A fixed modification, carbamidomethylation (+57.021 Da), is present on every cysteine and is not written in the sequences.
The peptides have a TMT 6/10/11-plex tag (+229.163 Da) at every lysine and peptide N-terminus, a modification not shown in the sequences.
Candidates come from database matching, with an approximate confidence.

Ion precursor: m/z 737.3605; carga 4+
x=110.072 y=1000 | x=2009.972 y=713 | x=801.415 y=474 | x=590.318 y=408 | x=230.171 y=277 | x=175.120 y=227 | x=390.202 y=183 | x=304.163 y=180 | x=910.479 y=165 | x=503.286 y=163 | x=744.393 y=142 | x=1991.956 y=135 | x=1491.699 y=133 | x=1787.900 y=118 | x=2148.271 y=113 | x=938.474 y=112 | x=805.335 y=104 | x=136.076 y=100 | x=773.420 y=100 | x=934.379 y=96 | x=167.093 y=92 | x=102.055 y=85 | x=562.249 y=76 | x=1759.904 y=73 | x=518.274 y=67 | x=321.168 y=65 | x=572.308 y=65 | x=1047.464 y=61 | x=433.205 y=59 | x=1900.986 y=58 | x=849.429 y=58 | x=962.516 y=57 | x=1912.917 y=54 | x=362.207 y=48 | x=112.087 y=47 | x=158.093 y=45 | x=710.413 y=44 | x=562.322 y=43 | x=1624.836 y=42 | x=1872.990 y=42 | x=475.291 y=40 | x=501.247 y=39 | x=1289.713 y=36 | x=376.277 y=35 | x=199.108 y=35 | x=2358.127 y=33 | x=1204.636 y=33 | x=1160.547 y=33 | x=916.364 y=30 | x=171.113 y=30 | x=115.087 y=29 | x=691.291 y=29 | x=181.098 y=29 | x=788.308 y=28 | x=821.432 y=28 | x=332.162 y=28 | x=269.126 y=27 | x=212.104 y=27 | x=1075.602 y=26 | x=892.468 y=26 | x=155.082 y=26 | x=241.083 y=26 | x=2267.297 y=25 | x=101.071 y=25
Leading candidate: CLSPGGHPTYRPAYLLENEEEER
Reliability: 99%
Other contenders: none in contention
Modified residues: only the fixed ones; Precursor mass error: -1.8 ppm; Backbone bonds with an ion: 16 of 22; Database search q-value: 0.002; Source protein: FAD synthase (FLAD1, Q8NFF5); Position in protein: 561-583; Measured neutral mass: 2945.413 Da; Order not fixed by the main ion series: P4-G5, P8-R11, P12-Y14
Matched peaks:
x=110.072 y=1000 immonium H | x=2009.972 y=713 unassigned | x=801.415 y=474 b6 | x=590.318 y=408 b3 | x=230.171 y=277 cleaved tag | x=175.120 y=227 y1 | x=390.202 y=183 b1 | x=304.163 y=180 y2 | x=910.479 y=165 a7 | x=503.286 y=163 b2 | x=744.393 y=142 b5 | x=1991.956 y=135 y16-17 | x=1491.699 y=133 y12 | x=1787.900 y=118 unassigned | x=2148.271 y=113 unassigned | x=938.474 y=112 b7 | x=805.335 y=104 y6 | x=136.076 y=100 immonium Y | x=773.420 y=100 a6 | x=934.379 y=96 y7 | x=167.093 y=92 unassigned | x=102.055 y=85 immonium E | x=562.249 y=76 y4 | x=1759.904 y=73 unassigned | x=518.274 y=67 internal-PTYR | x=321.168 y=65 unassigned | x=572.308 y=65 b3-18 | x=1047.464 y=61 y8 | x=433.205 y=59 y3 | x=1900.986 y=58 unassigned | x=849.429 y=58 unassigned | x=962.516 y=57 unassigned | x=1912.917 y=54 unassigned | x=362.207 y=48 a1 | x=112.087 y=47 immonium R-17 | x=158.093 y=45 y1-17 | x=710.413 y=44 unassigned | x=562.322 y=43 a3 | x=1624.836 y=42 unassigned | x=1872.990 y=42 unassigned | x=475.291 y=40 a2 | x=501.247 y=39 unassigned | x=1289.713 y=36 unassigned | x=376.277 y=35 unassigned | x=199.108 y=35 internal-PT | x=2358.127 y=33 unassigned | x=1204.636 y=33 unassigned | x=1160.547 y=33 y9 | x=916.364 y=30 y7-18 | x=171.113 y=30 internal-PT-28 | x=115.087 y=29 unassigned | x=691.291 y=29 y5 | x=181.098 y=29 internal-PT-18 | x=788.308 y=28 y6-17 | x=821.432 y=28 unassigned | x=332.162 y=28 internal-PAY | x=269.126 y=27 unassigned | x=212.104 y=27 internal-PGG | x=1075.602 y=26 unassigned | x=892.468 y=26 unassigned | x=155.082 y=26 internal-PG | x=241.083 y=26 unassigned | x=2267.297 y=25 unassigned | x=101.071 y=25 unassigned

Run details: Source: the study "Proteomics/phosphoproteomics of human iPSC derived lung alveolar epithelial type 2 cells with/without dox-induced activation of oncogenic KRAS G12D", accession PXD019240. The specimen is from Homo sapiens. Experimental condition: strain: iPSC line with NKX2-1 GFP and SFTPC tdTomato reporters; material: iPSC-derived alveolar epithelial type 2 cells; genotype: doxycycline-inducible KRAS G12D in AAVS1; extract: whole proteome; tmt mix: doxycycline vs vehicle. Protein cleavage by trypsin. Data were collected on Q Exactive HF-X. Multiply charged fragments may be listed at their singly charged m/z, since the data were charge-deconvoluted.